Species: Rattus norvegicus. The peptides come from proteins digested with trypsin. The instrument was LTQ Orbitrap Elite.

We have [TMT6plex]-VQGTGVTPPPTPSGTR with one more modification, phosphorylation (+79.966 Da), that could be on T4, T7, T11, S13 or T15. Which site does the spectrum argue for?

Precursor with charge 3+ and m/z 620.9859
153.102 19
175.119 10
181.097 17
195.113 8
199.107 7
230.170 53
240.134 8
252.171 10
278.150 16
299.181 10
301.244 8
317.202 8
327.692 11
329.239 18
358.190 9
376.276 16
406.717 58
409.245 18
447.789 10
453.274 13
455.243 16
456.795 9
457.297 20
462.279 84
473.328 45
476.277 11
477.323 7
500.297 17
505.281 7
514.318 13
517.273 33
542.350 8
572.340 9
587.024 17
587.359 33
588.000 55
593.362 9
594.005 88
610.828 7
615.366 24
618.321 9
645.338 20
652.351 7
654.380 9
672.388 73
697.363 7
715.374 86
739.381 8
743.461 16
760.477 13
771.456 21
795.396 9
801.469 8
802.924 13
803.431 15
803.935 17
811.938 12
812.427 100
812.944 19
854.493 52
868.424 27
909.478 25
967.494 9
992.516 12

It is T7, and not T4, that fits b4 at 615.366, b5 at 672.388 and b6 at 771.456. The site that agrees with y8++ at 406.717, y7 at 715.374 and y8 at 812.427 is T7 and not T11. Judged by y8++ at 406.717, y7 at 715.374 and y8 at 812.427, the fit is to T7 and not to S13. The site is T7, and the peptide is written [TMT6plex]-VQGTGVT[Phospho]PPPTPSGTR.

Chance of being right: 99%
Fragment annotation:
175.119,y1
181.097,PT-H2O internal
195.113,PP internal
199.107,PT internal
230.170,cleaved tag
301.244,a1
329.239,b1
358.190,y7++
406.717,y8++
455.243,y9++
457.297,b2
514.318,b3
517.273,y5
615.366,b4
618.321,y6
654.380,b5-H2O
672.388,b5
697.363,y7-H2O
715.374,y7
743.461,a6
771.456,b6
795.396,y8-NH3
812.427,y8
854.493,b7-H3PO4
909.478,y9
992.516,y10-H3PO4